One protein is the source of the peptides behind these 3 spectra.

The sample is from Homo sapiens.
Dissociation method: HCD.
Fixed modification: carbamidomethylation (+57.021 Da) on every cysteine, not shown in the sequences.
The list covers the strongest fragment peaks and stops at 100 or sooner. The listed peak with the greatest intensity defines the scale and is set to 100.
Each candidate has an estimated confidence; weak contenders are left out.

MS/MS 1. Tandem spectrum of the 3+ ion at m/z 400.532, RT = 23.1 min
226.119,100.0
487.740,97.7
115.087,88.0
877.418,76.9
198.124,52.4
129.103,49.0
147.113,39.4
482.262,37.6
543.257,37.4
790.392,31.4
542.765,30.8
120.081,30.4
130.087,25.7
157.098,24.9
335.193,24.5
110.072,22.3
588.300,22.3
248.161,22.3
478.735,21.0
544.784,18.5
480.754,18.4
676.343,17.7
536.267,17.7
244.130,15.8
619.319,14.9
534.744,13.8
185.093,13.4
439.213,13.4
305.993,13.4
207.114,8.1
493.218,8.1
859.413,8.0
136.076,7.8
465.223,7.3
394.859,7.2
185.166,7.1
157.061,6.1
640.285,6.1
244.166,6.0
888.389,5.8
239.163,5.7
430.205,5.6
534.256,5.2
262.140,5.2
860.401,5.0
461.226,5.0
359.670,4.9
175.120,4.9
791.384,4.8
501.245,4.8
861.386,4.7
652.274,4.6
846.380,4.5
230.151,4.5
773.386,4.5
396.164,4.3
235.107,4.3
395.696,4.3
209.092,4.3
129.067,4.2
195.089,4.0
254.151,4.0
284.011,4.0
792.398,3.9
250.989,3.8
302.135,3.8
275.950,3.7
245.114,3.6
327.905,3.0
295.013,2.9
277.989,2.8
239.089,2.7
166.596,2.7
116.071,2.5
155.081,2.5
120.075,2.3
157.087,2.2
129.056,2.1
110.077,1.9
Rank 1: PQPSNGHFSTK (0.99)
Assigned peaks: imm(H) 110.072; y2-NH3^2 116.071; imm(F) 120.081; y1-H2O 129.103; y1-NH3 130.087; y1 147.113; internal PS-CO 157.098; internal PS 185.093; internal GH 195.089; a2 198.124; internal FS-CO 207.114; b2-NH3 209.092; b2 226.119; y2-H2O 230.151; internal FS 235.107; y2 248.161; y3 335.193; b7^2 359.670; prec-NH3^3 394.859; y7^2 395.696; internal SNGH 396.164; y8-H2O^2 430.205; y8^2 439.213; y9-H2O^2 478.735; y4 482.262; y9^2 487.740; internal PSNGH 493.218; y10-H2O^2 542.765; y10-NH3^2 543.257; y5 619.319; internal PSNGHF 640.285; y6 676.343; y7 790.392; y8-H2O 859.413; y8 877.418

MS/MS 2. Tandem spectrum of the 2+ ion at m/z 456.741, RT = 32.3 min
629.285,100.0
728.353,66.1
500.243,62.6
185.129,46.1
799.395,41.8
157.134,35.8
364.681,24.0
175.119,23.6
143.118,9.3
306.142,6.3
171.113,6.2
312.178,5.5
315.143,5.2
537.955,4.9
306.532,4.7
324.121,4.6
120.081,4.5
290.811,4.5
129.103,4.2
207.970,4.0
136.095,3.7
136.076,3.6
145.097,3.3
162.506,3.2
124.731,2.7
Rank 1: LAVEGMHR (0.99)
Assigned peaks: internal AV-CO 143.118; a2 157.134; internal AV 171.113; y1 175.119; b2 185.129; y5-H2O^2 306.142; y2 312.178; y5^2 315.143; y6^2 364.681; y4 500.243; y5 629.285; y6 728.353; y7 799.395

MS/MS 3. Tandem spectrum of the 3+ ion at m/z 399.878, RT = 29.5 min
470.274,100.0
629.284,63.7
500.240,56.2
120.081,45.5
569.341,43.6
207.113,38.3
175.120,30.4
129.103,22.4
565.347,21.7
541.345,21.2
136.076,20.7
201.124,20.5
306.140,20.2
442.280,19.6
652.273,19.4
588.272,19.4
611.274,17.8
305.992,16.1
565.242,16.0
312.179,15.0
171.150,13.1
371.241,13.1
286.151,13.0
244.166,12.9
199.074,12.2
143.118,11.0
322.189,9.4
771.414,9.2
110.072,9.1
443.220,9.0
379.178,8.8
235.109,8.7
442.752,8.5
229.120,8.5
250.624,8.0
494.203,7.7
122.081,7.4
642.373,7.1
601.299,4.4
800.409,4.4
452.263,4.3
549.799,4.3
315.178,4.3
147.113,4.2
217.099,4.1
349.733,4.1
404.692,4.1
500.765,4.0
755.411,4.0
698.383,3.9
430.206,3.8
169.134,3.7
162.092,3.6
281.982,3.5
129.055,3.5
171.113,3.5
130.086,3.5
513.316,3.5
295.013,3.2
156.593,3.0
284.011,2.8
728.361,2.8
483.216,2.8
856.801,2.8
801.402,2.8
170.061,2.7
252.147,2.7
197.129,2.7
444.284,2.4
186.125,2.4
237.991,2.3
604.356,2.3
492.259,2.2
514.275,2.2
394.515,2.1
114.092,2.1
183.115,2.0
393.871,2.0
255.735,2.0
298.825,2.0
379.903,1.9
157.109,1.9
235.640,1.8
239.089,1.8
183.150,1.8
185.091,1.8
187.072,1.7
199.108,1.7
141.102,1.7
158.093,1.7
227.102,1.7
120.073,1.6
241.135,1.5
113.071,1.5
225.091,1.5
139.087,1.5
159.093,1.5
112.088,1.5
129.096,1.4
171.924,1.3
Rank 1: RELAVEGMHR (0.99)
Assigned peaks: imm(H) 110.072; imm(R-NH3) 112.088; internal AV-CO 143.118; y2^2 156.593; y1-H2O 157.109; y1-NH3 158.093; internal AV 171.113; y1 175.120; internal EG 187.072; internal VE-CO 201.124; internal VE 229.120; b4^2 235.640; y4^2 250.624; b2 286.151; y5-H2O^2 306.140; y2 312.179; a3 371.241; prec-H2O^3 393.871; a4 442.280; y3 443.220; b4-H2O 452.263; b4 470.274; y4-NH3 483.216; y4 500.240; a5 541.345; b5 569.341; y5-H2O 611.274; y5 629.284; b6 698.383; b7 755.411

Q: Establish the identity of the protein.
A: Leucine--tRNA ligase, cytoplasmic (LARS1, Q9P2J5).

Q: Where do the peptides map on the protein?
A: RELAVEGMHR (836-845), LAVEGMHR (838-845), PQPSNGHFSTK (1074-1084).

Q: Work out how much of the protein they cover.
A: Together they cover 21 out of 1176 residues (2%).